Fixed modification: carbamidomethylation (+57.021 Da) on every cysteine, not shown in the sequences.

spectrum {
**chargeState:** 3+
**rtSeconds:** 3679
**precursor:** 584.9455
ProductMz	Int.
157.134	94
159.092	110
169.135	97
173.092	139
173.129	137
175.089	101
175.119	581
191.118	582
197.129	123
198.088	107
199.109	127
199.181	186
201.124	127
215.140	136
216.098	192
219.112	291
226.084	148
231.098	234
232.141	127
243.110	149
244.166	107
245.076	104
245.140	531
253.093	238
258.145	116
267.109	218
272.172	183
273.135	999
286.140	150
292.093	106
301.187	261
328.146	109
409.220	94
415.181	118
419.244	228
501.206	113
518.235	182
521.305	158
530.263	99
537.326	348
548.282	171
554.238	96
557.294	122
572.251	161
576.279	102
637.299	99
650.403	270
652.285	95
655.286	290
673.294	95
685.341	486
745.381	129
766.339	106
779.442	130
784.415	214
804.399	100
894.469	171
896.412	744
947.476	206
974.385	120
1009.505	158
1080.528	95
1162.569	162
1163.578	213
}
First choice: HDFTATADDELSFRK (confidence 0.99)
PTMs: none
Molecular formula: C76H113N21O27
Monoisotopic mass: 1751.8115 Da
Precursor mass error: +1.8 ppm
Matched intensity: 18%
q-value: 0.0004
Organism: Bombyx mori
Order taken from the database: H1-D2, F3-T4, L11-S12, F13-K15
Explained peaks:
655.286,b6-H2O
650.403,y5
253.093,b2
1163.578,y10-H2O
894.469,y7
572.251,b5
1009.505,y8
779.442,y6
974.385,b9
501.206,b4
328.146,b6-H2O²⁺
554.238,b5-H2O
1080.528,y9
673.294,b6
652.285,b12²⁺

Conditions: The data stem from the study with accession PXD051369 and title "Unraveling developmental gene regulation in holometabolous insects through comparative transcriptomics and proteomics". Species of origin: Bombyx mori. Conditions of this sample: material: whole animal; time: egg, freshly laid (white); stage: egg. Protease used: trypsin. Acquisition details: instrument Orbitrap Exploris 480, fragmentation HCD.